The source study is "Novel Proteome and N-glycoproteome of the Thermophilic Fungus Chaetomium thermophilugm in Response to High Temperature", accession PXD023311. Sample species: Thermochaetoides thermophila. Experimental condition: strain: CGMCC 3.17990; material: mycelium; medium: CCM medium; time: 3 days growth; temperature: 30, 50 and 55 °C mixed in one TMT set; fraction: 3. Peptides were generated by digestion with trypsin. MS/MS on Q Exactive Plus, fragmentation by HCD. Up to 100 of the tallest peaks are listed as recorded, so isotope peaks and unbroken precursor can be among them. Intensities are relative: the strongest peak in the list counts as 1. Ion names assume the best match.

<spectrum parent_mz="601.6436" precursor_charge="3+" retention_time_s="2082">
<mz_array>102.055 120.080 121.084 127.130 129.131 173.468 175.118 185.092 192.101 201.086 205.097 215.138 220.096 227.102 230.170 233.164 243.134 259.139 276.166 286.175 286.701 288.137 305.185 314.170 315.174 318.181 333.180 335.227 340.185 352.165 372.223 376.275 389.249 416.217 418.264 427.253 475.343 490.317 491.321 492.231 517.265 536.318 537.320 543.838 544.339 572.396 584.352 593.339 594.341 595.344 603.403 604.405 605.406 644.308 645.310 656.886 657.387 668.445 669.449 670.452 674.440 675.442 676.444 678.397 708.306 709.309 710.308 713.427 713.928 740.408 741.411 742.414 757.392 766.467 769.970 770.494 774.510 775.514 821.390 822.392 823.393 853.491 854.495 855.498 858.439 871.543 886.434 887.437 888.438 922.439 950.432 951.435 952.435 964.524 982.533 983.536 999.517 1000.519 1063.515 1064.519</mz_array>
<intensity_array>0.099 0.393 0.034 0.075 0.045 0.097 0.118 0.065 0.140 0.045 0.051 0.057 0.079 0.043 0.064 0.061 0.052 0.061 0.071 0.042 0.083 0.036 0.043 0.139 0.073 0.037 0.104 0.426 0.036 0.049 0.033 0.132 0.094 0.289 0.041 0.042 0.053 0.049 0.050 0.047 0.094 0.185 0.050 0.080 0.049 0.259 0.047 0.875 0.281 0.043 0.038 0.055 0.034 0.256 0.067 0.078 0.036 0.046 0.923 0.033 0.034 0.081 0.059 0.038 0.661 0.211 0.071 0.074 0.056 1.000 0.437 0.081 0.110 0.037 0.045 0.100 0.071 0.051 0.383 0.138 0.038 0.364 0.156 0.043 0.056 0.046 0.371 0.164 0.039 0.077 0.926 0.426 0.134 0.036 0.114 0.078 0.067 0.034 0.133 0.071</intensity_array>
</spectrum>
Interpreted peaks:
- y1+ +R, 175.118
- y2+ +T, 276.166
- y3+ +L, 389.249
- y4+ +F, 536.318
- y5+ +G, 593.339
- y6+ +F, 740.408
- y7+ +I, 853.491
- y7++, 427.253
- y8+ +E, 982.533
- b2+ +[+229.1629]-M[+15.9949]D, 492.231
- b4+ +TD, 708.306
- b5+ +L, 821.390
- b6+ +E, 950.432
- b7+ +I, 1063.515
- y2-NH3+, 259.139
- y3-NH3+, 372.223
- y8-H2O+, 964.524
- b4-CH4SO+, 644.308
- b5-CH4SO+, 757.392
- b6-CH4SO+, 886.434
- b7-CH4SO+, 999.517
- a6+, 922.439
- int. FG, 205.097
- int. LT, 215.138
- int. LE, 243.134
- int. IFG, 318.181
- int. FGF, 352.165
- imm(E), 102.055
- imm(F), 120.080
- whole tag, 230.170
- reporter, 127.130
- reporter, 129.131
- imm(F) isotope, 121.084
- y4+ isotope, 537.320
- y5+ isotope, 594.341
- y5+ 2nd isotope, 595.344
- b4-CH4SO+ isotope, 645.310
- b4+ isotope, 709.309
- b4+ 2nd isotope, 710.308
- y6+ isotope, 741.411
- y6+ 2nd isotope, 742.414
- b5+ isotope, 822.392
- b5+ 2nd isotope, 823.393
- y7+ isotope, 854.495
- y7+ 2nd isotope, 855.498
- b6-CH4SO+ isotope, 887.437
- b6-CH4SO+ 2nd isotope, 888.438
- b6+ isotope, 951.435
- b6+ 2nd isotope, 952.435
- y8+ isotope, 983.536
- b7-CH4SO+ isotope, 1000.519
- b7+ isotope, 1064.519
Putative peptide: [+229.1629]-M[+15.9949]DTDLEIFGFLTR [99%]
PTMs: a TMT 6/10/11-plex tag on the N-terminus and oxidation on M1
Molecular formula: C78[13C]4H128N17[15N]O25S
Theoretical neutral mass: 1801.9123 Da
Cleavages seen: 10 of 12
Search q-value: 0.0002
From protein: Aminopeptidase-like protein (CTHT_0067260, G0SGR2)
Protein's organism: Chaetomium thermophilum
Precursor neutral mass: 1801.909 Da